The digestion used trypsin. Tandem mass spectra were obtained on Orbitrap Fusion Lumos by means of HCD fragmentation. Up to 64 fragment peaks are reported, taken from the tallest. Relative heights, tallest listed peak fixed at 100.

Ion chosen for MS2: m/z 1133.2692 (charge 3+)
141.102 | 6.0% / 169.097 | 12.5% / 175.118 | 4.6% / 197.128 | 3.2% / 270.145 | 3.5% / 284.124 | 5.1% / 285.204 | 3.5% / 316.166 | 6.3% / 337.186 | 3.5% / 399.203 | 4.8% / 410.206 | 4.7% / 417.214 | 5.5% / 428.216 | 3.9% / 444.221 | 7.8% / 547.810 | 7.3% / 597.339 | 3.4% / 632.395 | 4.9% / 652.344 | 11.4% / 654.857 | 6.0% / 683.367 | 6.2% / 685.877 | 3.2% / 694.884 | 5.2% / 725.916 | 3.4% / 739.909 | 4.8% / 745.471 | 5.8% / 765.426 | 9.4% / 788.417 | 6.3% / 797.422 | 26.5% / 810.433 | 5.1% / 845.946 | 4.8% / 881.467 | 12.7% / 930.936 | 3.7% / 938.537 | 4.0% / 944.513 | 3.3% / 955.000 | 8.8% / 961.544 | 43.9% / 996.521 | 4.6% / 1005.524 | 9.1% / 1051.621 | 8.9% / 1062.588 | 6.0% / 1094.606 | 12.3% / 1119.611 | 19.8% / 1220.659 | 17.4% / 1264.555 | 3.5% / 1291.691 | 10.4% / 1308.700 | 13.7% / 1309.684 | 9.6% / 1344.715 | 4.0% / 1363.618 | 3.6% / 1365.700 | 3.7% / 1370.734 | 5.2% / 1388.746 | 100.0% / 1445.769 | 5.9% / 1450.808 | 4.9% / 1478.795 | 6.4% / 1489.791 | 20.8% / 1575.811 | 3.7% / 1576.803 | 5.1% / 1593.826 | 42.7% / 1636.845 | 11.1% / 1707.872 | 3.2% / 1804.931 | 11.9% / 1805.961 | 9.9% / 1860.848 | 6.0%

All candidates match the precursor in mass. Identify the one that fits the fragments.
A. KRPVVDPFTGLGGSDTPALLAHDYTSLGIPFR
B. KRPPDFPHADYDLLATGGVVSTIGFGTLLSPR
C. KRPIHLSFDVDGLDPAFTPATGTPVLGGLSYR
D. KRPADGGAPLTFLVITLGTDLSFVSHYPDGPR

Candidate C. Matched b and y fragment ions: 4 for A, 2 for B, 31 for C and 3 for D.

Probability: 0.99
Marked peaks: 175.118 y1; 652.344 y6; 765.426 y7; 961.544 y9; 1062.588 y10; 1119.611 y11; 1220.659 y12; 1291.691 y13; 1388.746 y14; 694.884 y14++; 1489.791 y15; 1636.845 y16; 1804.931 y18; 285.204 b2; 632.395 b5; 745.471 b6; 1094.606 b9; 547.810 b9++; 597.339 b10++; 1308.700 b11; 654.857 b11++; 1365.700 b12; 683.367 b12++; 1478.795 b13; 739.909 b13++; 1593.826 b14; 797.422 b14++; 845.946 b15++; 881.467 b16++; 955.000 b17++; 1005.524 b18++; 944.513 y9-NH3; 1370.734 y14-H2O; 685.877 y14-H2O++; 810.433 y16-NH3++; 1575.811 b14-H2O; 1576.803 b14-NH3; 788.417 b14-H2O++; 996.521 b18-H2O++; 1450.808 a13; 141.102 PA-CO internal; 169.097 PA internal; 197.128 PV internal; 270.145 TPA internal; 284.124 DPA internal; 316.166 PAF internal; 417.214 PAFT internal; 428.216 PATGT internal